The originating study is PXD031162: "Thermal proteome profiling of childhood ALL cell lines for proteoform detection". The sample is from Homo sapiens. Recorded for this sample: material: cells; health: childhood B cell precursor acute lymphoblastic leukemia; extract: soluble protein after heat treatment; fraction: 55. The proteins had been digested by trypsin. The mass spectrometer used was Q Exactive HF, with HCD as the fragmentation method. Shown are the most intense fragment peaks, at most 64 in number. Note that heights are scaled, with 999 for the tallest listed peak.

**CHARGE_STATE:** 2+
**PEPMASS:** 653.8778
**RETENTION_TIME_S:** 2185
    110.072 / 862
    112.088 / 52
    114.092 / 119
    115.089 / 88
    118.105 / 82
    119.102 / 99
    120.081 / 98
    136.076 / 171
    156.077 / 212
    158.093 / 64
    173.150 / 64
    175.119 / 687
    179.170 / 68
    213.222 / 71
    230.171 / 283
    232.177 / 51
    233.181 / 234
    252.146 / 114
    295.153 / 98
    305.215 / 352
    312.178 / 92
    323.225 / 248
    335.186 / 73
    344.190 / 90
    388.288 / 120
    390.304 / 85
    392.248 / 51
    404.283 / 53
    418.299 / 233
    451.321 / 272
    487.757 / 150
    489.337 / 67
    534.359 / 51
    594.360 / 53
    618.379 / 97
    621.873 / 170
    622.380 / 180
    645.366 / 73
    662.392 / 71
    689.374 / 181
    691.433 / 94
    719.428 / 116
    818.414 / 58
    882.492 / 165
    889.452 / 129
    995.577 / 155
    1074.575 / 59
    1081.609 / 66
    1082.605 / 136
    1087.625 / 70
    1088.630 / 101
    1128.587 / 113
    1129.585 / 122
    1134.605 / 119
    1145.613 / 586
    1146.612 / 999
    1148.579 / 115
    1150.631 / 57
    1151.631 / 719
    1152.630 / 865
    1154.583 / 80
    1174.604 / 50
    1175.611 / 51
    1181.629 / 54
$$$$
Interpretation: [TMTpro]-LAETYLHR (confidence 0.99)
Formula: C53[13C]7H96N14[15N]2O16
Calculated monoisotopic mass: 1305.7366 Da
Precursor mass error: +3.4 ppm
Share of listed intensity explained: 34%
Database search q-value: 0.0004
Protein: Probable ATP-dependent RNA helicase DDX6 (DDX6, P26196)
Taxon: Homo sapiens
Observed mass: 1305.741 Da
Order not fixed by the main ion series: none
Peak annotations: 110.07 -> immonium H; 175.12 -> y1; 305.22 -> intact tag; 418.30 -> b1; 689.37 -> y5; 136.08 -> immonium Y; 882.49 -> b5; 995.58 -> b6; 889.45 -> y7; 719.43 -> b4; 295.15 -> y2-NH3; 618.38 -> b3; 691.43 -> a4; 312.18 -> y2; 390.30 -> a1; 645.37 -> parent-NH3²⁺; 489.34 -> b2; 158.09 -> y1-NH3; 818.41 -> y6; 112.09 -> immonium R-NH3